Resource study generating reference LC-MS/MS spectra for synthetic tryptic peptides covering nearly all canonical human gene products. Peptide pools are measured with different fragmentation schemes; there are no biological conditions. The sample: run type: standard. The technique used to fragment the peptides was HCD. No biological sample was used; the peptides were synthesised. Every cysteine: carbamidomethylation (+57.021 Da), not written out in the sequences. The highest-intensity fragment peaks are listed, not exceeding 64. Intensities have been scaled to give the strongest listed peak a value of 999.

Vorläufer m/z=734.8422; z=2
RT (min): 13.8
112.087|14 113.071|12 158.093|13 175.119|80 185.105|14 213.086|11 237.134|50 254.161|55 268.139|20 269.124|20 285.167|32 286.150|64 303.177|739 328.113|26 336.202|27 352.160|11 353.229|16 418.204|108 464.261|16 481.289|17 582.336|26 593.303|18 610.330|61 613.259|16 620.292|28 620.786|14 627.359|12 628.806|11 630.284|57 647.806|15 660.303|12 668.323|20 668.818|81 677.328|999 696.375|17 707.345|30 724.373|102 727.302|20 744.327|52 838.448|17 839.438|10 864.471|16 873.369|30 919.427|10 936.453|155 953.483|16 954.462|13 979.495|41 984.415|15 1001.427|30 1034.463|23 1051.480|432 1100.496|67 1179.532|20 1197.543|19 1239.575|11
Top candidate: DPRVQENPDDQR
Confidence in the match: secure
Alternative assignments: none close
Molecular formula: C58H93N21O24
Mass error: -0.3 ppm
Intensity explained: 89%
Bond coverage: 11 of 11
Peak labels:
112.087|14 [immonium R-17] 113.071|12 [n/a] 158.093|13 [y(1)-17] 175.119|80 [y(1)] 185.105|14 [n/a] 213.086|11 [b(2)] 237.134|50 [n/a] 254.161|55 [internal-PR] 268.139|20 [n/a] 269.124|20 [n/a] 285.167|32 [y(2)-18] 286.150|64 [y(2)-17] 303.177|739 [y(2)] 328.113|26 [internal-PDD] 336.202|27 [n/a] 352.160|11 [b(3)-17] 353.229|16 [internal-PRV] 418.204|108 [y(3)] 464.261|16 [n/a] 481.289|17 [internal-PRVQ] 582.336|26 [n/a] 593.303|18 [n/a] 610.330|61 [internal-PRVQE] 613.259|16 [y(5)-17] 620.292|28 [y(10)-17^2] 620.786|14 [n/a] 627.359|12 [n/a] 628.806|11 [y(10)^2] 630.284|57 [y(5)] 647.806|15 [n/a] 660.303|12 [n/a] 668.323|20 [y(11)-18^2] 668.818|81 [y(11)-17^2] 677.328|999 [y(11)^2] 696.375|17 [n/a] 707.345|30 [b(6)-18] 724.373|102 [internal-PRVQEN] 727.302|20 [y(6)-17] 744.327|52 [y(6)] 838.448|17 [n/a] 839.438|10 [n/a] 864.471|16 [n/a] 873.369|30 [y(7)] 919.427|10 [b(8)-17] 936.453|155 [b(8)] 953.483|16 [n/a] 954.462|13 [n/a] 979.495|41 [n/a] 984.415|15 [n/a] 1001.427|30 [y(8)] 1034.463|23 [b(9)-17] 1051.480|432 [b(9)] 1100.496|67 [y(9)] 1179.532|20 [n/a] 1197.543|19 [n/a] 1239.575|11 [y(10)-17]